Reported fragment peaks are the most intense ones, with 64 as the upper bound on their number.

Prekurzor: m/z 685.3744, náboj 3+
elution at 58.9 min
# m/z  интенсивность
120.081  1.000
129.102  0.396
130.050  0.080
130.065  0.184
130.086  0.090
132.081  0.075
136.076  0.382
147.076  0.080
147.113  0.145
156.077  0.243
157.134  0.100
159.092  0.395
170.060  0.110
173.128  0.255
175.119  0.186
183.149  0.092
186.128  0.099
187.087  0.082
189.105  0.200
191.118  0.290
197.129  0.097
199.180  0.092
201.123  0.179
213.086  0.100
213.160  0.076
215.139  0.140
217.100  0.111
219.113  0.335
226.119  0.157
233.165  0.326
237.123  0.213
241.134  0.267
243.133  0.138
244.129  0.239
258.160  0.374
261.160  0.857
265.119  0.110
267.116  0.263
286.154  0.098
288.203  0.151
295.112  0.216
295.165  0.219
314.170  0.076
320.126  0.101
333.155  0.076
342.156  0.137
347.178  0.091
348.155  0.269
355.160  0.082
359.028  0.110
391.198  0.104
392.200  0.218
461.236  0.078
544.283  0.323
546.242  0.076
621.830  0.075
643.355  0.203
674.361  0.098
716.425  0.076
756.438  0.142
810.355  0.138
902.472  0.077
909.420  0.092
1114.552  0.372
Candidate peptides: {"TTIAGVEEADVVLLVGTNPR": "toss-up, 60%", "another sequence or form": "toss-up, 40%"}
Measured neutral mass: 2053.101 Da
Peak annotations:
175.119: y1
544.283: y5
643.355: y6
756.438: y7

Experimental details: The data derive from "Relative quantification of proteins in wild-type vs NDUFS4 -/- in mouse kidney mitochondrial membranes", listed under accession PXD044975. Organism(s): Mus musculus. The sample: material: kidney mitochondrial membranes; genotype: wild type; health: healthy; time: age 4-5 weeks. Digestion of the proteins employed trypsin. The peptide ions were fragmented by HCD; the mass spectrometer was Q Exactive HF.